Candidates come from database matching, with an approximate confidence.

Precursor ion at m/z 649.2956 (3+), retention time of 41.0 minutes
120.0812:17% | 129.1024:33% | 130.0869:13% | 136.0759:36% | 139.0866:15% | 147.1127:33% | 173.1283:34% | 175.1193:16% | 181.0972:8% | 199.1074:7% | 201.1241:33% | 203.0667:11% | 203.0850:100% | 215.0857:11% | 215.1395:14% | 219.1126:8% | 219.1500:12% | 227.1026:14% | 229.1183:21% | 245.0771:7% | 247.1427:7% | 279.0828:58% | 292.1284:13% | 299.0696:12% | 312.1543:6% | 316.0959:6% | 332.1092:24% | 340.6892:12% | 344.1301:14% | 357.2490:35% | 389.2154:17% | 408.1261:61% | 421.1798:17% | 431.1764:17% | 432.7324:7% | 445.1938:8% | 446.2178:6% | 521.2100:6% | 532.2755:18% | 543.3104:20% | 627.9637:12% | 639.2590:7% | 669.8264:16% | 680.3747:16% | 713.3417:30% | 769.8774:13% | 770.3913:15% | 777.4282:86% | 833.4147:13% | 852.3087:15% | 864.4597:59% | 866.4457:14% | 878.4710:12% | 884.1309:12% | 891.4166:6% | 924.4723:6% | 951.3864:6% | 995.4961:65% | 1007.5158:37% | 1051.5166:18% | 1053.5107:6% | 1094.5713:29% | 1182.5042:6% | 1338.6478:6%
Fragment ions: y1-H2O 129.1024 | y1-NH3 130.0869 | y1 147.1127 | internal-LS-CO 173.1283 | internal-EP-CO 199.1074 | internal-LS 201.1241 | internal-SD 203.0667 | b2-CH4SO 215.0857 | internal-EP 227.1026 | internal-EV 229.1183 | internal-DE 245.0771 | b2 279.0828 | internal-SDE 332.1092 | y6++ 340.6892 | b3-CH4SO 344.1301 | y3 357.2490 | y7++ 389.2154 | b3 408.1261 | internal-PHGE 421.1798 | internal-SDEV 431.1764 | y8++ 432.7324 | internal-ELSD 445.1938 | b4 521.2100 | y5 543.3104 | prec-CH4SO+++ 627.9637 | y12++ 669.8264 | y6 680.3747 | y13++ 713.3417 | y14++ 769.8774 | y7 777.4282 | b7 852.3087 | y8 864.4597 | y16-NH3++ 891.4166 | b8 951.3864 | y9 995.4961 | y10 1094.5713 | y12 1338.6478
Best hit: M[Oxidation]MELSDEVMSPHGEPIK, probability 0.70; alternatively MM[Oxidation]ELSDEVMSPHGEPIK, probability 0.25

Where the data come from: Derived from Homo sapiens. Protease: trypsin. Tandem mass spectra were obtained by HCD.